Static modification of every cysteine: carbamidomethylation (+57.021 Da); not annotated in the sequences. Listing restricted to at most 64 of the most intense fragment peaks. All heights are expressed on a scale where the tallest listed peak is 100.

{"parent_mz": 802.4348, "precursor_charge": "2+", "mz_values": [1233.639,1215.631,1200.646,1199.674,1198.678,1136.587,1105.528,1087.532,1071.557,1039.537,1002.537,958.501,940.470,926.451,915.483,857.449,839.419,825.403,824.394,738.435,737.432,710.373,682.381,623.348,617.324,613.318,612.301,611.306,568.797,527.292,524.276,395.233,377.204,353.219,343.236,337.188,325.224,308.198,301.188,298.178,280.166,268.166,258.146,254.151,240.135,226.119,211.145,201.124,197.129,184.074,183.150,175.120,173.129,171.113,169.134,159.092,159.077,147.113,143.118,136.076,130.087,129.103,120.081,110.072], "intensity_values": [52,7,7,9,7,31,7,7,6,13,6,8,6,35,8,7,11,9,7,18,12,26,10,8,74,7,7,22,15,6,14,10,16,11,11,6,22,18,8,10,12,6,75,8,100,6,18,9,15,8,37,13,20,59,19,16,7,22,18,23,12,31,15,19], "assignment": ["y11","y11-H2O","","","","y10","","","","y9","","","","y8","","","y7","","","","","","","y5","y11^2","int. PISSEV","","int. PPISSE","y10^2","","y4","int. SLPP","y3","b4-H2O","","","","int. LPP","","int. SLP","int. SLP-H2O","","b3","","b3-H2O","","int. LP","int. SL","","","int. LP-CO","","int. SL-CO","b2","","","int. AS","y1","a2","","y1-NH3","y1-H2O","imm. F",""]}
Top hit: VASLPPISSEVFTEK, 0.98
PTMs: none; Calculated monoisotopic mass: 1602.8505 Da; Precursor error: +2.8 ppm; Matched intensity: 69%; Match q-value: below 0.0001; Species: Neurospora crassa; Stretches of unproven order: V1-A2, S9-E10, T13-E14

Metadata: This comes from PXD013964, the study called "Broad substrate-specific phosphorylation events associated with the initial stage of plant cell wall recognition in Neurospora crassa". Taxonomy: Neurospora crassa. Sample conditions: strain: FGSC 2489; genotype: wild type; medium: Vogel's salts, pre-grown on 2% sucrose; treatment: D-xylose; dose: 2 mM; time: 2 minute. Enzyme: trypsin. Spectra from Q Exactive.